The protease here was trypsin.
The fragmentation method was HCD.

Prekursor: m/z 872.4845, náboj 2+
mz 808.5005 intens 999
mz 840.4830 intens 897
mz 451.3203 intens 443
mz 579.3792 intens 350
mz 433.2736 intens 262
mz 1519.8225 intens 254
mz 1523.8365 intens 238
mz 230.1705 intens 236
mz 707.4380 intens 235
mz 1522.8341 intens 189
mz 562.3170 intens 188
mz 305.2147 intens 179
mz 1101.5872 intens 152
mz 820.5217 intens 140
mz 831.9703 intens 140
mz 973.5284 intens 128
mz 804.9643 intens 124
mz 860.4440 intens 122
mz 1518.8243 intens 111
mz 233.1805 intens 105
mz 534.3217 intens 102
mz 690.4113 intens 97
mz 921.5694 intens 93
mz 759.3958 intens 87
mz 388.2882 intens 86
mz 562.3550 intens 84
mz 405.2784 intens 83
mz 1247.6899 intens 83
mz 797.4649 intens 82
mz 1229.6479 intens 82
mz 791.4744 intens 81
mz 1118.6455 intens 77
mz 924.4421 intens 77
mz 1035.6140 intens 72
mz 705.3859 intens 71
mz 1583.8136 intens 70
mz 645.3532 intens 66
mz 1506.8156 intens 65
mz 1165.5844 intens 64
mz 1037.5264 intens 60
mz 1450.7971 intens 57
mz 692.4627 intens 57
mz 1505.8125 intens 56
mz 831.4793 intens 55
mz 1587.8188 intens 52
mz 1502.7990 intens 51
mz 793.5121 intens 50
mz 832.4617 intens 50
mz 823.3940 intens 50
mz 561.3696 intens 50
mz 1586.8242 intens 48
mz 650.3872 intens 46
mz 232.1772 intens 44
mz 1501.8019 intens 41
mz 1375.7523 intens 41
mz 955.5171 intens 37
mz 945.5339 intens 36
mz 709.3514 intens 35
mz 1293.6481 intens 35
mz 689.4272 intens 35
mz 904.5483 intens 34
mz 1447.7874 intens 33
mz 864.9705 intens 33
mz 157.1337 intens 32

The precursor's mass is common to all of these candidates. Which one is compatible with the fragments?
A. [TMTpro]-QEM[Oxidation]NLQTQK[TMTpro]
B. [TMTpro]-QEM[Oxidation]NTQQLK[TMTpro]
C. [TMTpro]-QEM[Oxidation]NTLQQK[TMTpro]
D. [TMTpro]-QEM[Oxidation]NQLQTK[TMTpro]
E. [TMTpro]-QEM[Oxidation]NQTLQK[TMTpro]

Candidate C. Totals of matched b and y ions: 11 for A, 11 for B, 14 for C, 9 for D and 12 for E.

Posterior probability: 99%
Peak labels:
mz,ion
305.21,cleaved tag
405.28,a1+
433.27,b1+
451.32,y1+
534.32,a2+
561.37,y2-H2O+
562.32,b2+
562.36,y2-NH3+
579.38,y2+
645.35,b3-CH4SO+
689.43,y3-H2O+
690.41,y3-NH3+
707.44,y3+
709.35,b3+
759.40,b4-CH4SO+
820.52,y4+
823.39,b4+
840.48,precursor-CH4SO++
860.44,b5-CH4SO+
904.55,y5-NH3+
921.57,y5+
924.44,b5+
973.53,b6-CH4SO+
1035.61,y6+
1037.53,b6+
1101.59,b7-CH4SO+
1118.65,y7-CH4SO+
1165.58,b7+
1229.65,b8-CH4SO+
1247.69,y8-CH4SO+
1293.65,b8+